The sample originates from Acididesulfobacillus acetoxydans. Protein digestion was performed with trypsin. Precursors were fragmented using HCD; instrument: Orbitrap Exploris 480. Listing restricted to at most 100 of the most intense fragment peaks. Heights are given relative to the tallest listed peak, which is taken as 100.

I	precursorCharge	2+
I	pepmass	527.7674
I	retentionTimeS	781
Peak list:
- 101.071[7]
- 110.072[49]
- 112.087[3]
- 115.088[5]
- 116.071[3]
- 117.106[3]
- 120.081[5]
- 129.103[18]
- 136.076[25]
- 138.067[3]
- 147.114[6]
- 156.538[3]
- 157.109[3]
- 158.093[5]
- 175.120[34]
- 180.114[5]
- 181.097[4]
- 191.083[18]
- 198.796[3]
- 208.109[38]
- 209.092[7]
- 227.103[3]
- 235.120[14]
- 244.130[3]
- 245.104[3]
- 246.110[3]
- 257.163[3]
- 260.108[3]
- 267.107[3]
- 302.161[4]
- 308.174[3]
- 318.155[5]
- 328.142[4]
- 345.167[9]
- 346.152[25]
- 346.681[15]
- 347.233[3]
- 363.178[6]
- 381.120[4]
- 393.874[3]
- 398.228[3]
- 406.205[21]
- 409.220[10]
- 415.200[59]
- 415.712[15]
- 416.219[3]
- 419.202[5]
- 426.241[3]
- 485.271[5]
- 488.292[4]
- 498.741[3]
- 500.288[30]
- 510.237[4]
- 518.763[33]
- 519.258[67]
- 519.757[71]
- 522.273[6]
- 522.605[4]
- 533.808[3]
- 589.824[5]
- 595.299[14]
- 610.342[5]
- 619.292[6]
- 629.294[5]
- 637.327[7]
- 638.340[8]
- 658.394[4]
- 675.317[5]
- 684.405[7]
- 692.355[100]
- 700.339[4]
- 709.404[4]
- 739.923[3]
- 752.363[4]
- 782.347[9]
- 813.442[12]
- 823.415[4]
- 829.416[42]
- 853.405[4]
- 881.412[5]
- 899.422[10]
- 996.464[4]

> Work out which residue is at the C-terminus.
That is arginine (R).

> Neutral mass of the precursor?
Computed: 1053.520 Da. Method: (m/z − 1.00728) × 2.

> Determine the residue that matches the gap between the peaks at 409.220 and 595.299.
The step is 186.079; tryptophan (W) has residue mass 186.079 and matches it.

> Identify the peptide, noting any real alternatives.
QPHPWAYR
Reliability: 99%

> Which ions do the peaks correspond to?
101.071 → a1
110.072 → imm. H
112.087 → imm. R-NH3
136.076 → imm. Y
157.109 → y1-H2O
158.093 → y1-NH3
175.120 → y1
208.109 → b2-H2O
209.092 → b2-NH3
235.120 → internal-PH
345.167 → b3-H2O
346.152 → b3-NH3
346.681 → y5^2
363.178 → b3
409.220 → y3
518.763 → precursor-H2O^2
519.258 → precursor-NH3^2
519.757 → precursor-NH3^2+i
595.299 → y4
629.294 → b5-NH3
692.355 → y5
829.416 → y6

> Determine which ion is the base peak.
Ion y5 is the peak at m/z 692.355: the last 5 residues (PWAYR), charge 1+.

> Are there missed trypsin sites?
None.